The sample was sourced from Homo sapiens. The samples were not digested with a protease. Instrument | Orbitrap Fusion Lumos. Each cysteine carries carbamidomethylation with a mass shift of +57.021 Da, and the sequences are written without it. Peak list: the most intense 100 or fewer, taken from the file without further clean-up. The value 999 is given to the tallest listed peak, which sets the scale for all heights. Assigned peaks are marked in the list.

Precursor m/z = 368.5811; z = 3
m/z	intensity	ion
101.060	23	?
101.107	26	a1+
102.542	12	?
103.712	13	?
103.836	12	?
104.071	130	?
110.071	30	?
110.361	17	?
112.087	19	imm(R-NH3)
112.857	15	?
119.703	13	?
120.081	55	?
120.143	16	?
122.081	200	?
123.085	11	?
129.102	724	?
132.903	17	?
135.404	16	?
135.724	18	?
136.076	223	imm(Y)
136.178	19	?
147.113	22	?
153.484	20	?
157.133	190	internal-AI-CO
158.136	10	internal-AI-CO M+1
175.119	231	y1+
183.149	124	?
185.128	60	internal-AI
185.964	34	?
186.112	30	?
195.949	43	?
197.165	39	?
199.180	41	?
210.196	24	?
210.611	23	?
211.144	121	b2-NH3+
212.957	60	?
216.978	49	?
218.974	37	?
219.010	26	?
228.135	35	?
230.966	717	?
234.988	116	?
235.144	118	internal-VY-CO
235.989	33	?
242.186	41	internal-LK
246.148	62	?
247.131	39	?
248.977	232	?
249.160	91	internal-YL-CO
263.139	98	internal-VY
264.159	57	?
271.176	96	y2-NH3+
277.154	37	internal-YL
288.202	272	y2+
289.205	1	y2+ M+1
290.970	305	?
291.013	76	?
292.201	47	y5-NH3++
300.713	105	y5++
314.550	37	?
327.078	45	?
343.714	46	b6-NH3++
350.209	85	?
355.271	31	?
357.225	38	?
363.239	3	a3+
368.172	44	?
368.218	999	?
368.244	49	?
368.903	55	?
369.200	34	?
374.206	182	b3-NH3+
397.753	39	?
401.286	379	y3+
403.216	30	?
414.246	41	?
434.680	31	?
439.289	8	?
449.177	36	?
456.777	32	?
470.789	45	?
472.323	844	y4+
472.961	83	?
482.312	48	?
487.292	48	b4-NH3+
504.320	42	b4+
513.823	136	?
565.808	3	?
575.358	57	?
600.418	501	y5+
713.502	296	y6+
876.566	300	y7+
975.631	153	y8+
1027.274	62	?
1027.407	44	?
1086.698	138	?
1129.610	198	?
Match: KVYLKAILR (confidence 0.99)
Mods: none
Precursor mass error: -1.1 ppm
Share of listed intensity explained: 43%
Taxon: Homo sapiens
Residues whose order the peaks leave open: none